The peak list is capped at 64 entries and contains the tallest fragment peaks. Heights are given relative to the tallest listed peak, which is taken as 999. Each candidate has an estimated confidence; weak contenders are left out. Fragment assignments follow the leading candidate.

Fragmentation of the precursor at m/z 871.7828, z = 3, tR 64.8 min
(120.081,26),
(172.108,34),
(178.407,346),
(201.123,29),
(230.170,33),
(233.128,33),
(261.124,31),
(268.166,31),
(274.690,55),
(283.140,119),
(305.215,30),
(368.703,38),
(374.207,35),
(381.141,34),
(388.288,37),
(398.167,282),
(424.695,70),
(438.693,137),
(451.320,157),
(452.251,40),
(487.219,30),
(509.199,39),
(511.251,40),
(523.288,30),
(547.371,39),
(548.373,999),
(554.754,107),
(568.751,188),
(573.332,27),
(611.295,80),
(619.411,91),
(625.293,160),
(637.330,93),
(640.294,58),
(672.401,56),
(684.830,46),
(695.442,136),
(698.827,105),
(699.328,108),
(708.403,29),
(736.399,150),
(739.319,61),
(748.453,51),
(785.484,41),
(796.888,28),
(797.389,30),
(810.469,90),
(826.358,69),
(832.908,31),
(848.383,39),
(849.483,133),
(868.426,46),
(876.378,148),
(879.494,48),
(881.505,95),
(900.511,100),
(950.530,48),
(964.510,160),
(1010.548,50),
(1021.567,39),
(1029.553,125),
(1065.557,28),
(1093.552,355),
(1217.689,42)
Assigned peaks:
mz,ion
451.32,y1
548.37,y2
274.69,y2++
619.41,y3
748.45,y4
879.49,y5
950.53,y6
1021.57,y7
1217.69,y9
739.32,b3
876.38,b4
438.69,b4++
487.22,b5++
568.75,b6++
625.29,b7++
698.83,b8++
796.89,b10++
848.38,a4
268.17,internal-PVA
374.21,internal-PYL
120.08,F immonium
305.22,cleaved tag
699.33,b8++ 13C
797.39,b10++ 13C
Proposed sequence: [+304.2071]-C[+57.0215]C[+57.0215]NHPYLFPVAAMEAPK[+304.2071]
Confidence: 99%
Modified residues: a TMTpro tag on the N-terminus, carbamidomethylation on C1, carbamidomethylation on C2 and a TMTpro tag on K17
Chemical formula: C105[13C]14H183N25[15N]4O30S3
Error: +2.6 ppm
Explained intensity: 44%
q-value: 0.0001
From protein: Chromodomain-helicase-DNA-binding protein 4 (CHD4, Q14839)
Position in protein: 1018-1034
Measured neutral mass: 2612.327 Da
Order not fixed by the main ion series: C1-N3, P9-V10

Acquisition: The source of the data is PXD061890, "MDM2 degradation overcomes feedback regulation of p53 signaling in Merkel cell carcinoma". Biological source: Homo sapiens. The study tests whether degrading MDM2 (KTX-049, KT-253) activates p53 more potently than inhibiting it (DS-3032) in Merkel cell carcinoma. In this dataset, virus-positive MCC cell lines MKL-1 and WaGa were treated in triplicate with DMSO, KTX-049 or DS-3032 for 1 or 24 h. Their proteomes were profiled by TMT multiplexing, with each run being one fraction of a cell-line plex. The proteins had been digested by trypsin. Fragment spectra were generated by HCD and measured on Orbitrap Fusion Lumos.